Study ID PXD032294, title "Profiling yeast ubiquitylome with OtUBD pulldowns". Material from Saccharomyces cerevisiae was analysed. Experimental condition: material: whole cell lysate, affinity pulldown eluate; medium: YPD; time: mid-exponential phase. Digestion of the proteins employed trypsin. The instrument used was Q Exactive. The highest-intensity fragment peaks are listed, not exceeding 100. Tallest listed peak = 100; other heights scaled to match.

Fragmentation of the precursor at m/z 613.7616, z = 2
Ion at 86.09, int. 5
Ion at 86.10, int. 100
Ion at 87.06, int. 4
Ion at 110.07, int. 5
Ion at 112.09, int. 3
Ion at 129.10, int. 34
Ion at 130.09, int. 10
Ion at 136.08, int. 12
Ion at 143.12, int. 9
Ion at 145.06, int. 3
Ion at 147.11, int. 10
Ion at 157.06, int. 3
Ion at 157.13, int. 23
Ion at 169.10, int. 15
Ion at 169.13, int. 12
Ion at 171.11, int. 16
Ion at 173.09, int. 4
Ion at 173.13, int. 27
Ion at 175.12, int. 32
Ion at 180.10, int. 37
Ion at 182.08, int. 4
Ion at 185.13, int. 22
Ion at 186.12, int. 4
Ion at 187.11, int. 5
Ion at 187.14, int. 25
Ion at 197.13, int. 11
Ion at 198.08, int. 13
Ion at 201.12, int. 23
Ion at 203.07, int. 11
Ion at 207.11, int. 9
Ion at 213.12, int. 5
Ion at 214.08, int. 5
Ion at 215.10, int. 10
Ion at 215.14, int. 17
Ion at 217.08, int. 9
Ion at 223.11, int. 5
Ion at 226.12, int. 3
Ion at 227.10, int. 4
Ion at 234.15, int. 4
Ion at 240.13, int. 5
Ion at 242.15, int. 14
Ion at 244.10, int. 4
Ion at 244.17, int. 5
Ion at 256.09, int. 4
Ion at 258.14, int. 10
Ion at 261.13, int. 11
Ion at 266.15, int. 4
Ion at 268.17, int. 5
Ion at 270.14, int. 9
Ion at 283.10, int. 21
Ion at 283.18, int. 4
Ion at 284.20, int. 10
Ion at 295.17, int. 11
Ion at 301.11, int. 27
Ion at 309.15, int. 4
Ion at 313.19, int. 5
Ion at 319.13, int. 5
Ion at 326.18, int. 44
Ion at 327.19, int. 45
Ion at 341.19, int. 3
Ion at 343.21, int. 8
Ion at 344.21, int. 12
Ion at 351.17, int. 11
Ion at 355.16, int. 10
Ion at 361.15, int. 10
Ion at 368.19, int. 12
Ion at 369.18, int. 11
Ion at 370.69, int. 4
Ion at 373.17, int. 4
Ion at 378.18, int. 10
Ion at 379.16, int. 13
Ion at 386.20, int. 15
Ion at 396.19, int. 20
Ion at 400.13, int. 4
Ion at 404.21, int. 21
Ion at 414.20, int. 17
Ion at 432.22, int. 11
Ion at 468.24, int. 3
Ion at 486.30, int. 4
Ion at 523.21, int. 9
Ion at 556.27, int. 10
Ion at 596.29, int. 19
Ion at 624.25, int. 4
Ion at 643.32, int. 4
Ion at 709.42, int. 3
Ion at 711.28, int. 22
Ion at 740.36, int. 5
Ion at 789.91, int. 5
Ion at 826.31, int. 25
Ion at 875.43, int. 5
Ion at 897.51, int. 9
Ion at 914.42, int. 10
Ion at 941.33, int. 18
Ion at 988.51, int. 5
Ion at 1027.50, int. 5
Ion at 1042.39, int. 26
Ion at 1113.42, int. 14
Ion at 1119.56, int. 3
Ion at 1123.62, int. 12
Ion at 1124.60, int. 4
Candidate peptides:
1) IATDDSTAQC[+45.9877]R	0.99
Chemical formula: C46H79N15O20S2
Calculated mass: 1225.5067 Da
Error: +1.6 ppm
From protein: Ornithine decarboxylase (SPE1, P08432)
Protein positions: 202-212
Species: Saccharomyces cerevisiae
Precursor neutral mass: 1225.509 Da
Stretches of unproven order: A8-C10
Identified fragments: 86.10 [imm L/I], 112.09 [imm R-NH3], 157.13 [a2], 175.12 [y1], 185.13 [b2], 268.17 [b3-H2O], 523.21 [y4], 624.25 [y5], 711.28 [y6], 826.31 [y7], 941.33 [y8], 1042.39 [y9], 1113.42 [y10]